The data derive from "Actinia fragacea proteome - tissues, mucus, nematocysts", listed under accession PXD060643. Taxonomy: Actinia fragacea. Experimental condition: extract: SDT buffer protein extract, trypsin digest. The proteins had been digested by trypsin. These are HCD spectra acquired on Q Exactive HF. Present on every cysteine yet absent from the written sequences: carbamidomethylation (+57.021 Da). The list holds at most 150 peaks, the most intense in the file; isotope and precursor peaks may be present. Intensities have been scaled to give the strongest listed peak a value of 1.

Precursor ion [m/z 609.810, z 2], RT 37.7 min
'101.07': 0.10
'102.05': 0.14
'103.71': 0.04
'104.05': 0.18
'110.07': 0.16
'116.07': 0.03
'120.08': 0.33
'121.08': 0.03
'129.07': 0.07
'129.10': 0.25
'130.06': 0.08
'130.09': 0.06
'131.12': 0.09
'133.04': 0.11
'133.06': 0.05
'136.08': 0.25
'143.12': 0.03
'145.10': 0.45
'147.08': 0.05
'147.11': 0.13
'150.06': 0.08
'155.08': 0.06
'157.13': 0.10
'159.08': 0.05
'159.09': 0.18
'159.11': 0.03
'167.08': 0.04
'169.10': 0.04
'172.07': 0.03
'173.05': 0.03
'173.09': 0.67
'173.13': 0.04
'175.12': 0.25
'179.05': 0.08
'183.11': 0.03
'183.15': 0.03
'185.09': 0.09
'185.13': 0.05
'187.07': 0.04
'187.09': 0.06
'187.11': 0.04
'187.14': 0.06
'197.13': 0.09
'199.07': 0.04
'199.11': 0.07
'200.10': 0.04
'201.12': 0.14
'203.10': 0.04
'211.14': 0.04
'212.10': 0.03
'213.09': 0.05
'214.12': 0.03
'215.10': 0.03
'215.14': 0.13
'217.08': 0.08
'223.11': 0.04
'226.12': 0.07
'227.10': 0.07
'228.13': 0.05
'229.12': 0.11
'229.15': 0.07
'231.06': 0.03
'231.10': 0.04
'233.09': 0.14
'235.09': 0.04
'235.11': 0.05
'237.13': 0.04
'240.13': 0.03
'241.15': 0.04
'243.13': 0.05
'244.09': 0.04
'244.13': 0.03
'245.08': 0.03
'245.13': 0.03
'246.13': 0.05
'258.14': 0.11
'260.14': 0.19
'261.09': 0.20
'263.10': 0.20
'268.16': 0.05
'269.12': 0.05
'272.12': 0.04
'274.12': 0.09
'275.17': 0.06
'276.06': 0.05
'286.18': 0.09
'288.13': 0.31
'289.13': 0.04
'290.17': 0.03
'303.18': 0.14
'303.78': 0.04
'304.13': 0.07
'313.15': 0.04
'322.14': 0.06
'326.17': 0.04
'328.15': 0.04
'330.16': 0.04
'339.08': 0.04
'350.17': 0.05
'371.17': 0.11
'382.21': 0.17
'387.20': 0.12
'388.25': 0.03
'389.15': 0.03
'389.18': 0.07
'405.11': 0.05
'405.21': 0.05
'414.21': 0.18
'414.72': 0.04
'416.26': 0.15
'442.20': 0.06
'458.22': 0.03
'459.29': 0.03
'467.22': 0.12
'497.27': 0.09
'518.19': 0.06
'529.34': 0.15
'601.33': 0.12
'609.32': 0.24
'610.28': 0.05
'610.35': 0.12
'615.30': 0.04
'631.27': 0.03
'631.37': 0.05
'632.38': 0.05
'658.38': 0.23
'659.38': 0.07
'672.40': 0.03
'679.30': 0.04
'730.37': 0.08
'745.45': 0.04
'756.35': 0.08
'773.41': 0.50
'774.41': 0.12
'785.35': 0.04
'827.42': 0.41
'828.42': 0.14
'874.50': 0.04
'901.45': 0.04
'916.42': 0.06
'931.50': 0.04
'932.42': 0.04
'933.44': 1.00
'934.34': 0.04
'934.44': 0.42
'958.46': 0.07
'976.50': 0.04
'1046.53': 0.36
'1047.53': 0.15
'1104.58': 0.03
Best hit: TAICDELIQR 99%
Modifications: only the fixed ones | Chemical formula: C50H87N15O18S | Share of listed intensity explained: 37% | Bonds covered: 8 of 9 | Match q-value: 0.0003 | Protein: Transforming acidic coiled-coil-containing protein 3-like (LOC116291270, A0A6P8HD01) | Order not shown by the fragments: T1-A2
Fragment annotation: 175.12: y1, 303.18: y2, 416.26: y3, 529.34: y4, 658.38: y5, 773.41: y6, 933.44: y7, 467.22: y7++, 1046.53: y8, 173.09: b2, 286.18: b3, 916.42: y7-NH3, 458.22: y7-H2O++, 155.08: b2-H2O, 268.16: b3-H2O, 785.35: b7-H2O, 145.10: a2, 389.15: int ICD, 405.11: int CDE, 518.19: int ICDE, 101.07: immonium Q, 102.05: immonium E, 133.04: immonium C(cam), 659.38: y5 isotope, 774.41: y6 isotope, 934.44: y7 isotope, 1047.53: y8 isotope